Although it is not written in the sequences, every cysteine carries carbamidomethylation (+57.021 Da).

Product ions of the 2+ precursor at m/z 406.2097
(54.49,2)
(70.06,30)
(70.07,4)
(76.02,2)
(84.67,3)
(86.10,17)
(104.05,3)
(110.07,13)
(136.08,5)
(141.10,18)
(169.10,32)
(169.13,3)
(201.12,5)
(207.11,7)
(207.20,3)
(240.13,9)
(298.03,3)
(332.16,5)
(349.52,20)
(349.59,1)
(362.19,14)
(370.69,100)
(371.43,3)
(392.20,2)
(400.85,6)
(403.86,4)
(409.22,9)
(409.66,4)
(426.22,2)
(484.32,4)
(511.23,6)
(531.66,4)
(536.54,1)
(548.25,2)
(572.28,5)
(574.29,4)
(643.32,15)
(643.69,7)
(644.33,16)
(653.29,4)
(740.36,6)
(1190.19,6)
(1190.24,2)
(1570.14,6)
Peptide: APAYSFR
Confidence: strong
Mods: none
Formula: C38H54N10O10
Calculated mass: 810.4024 Da
Precursor error: +3.0 ppm
Protein match: Ciliary microtubule associated protein 1A (CIMAP1A, F7E390)
Measured neutral mass: 810.405 Da
Order taken from the database: S5-R7
Fragment matches:
- 409.22: y3
- 572.28: y4
- 643.32: y5
- 740.36: y6
- 370.69: y6^2
- 169.10: b2
- 240.13: b3
- 392.20: y3-NH3
- 141.10: a2
- 70.06: immonium P

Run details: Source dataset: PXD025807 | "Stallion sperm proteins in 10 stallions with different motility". Source species: Equus caballus. Cleavage enzyme: trypsin. The experiment used CID for fragmentation.